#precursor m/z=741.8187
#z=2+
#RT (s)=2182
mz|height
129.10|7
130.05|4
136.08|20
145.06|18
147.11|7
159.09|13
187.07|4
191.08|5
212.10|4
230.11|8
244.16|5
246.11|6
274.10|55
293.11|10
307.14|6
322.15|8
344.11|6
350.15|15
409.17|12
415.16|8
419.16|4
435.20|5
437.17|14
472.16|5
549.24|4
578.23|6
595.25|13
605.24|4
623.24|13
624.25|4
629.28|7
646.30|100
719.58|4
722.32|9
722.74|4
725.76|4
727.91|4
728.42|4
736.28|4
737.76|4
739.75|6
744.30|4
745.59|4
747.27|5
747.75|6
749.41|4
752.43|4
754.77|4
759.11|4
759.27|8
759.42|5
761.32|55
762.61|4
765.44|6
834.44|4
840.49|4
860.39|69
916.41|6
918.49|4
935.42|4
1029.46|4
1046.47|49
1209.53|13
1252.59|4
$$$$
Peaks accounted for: 646.30: y6 | 860.39: y8 | 761.32: y7 | 274.10: b3 | 1046.47: y9 | 136.08: immonium Y | 145.06: b2 | 350.15: internal YW | 437.17: b4 | 1209.53: y10 | 159.09: immonium W | 623.24: b5 | 595.25: a5 | 409.17: a4 | 293.11: internal EY | 722.32: b6 | 322.15: internal YW-CO | 147.11: y1 | 129.10: y1-H2O | 307.14: y3 | 246.11: a3 | 435.20: y4 | 549.24: y5 | 605.24: b5-H2O | 187.07: internal GE | 212.10: internal PN | 744.30: y7-NH3 | 419.16: b4-H2O
Best candidate: SGEYWVDPNQGCK
How sure: 0.99
Molecular formula: C64H91N17O22S | Error: -1.1 ppm | Intensity explained: 76% | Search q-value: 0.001 | Species: Mus musculus | Measured neutral mass: 1481.623 Da | Order not shown by the fragments: S1-G2, G11-C12

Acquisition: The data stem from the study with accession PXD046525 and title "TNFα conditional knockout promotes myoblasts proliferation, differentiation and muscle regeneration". Sampled organism(s): Mus musculus. Recorded for this sample: material: primary myoblasts; genotype: floxed control (Tnf flox); time: 2 days differentiation; extract: cytoplasmic protein fraction. Proteins were digested with trypsin. Instrument = Orbitrap Exploris 480; fragmentation = HCD.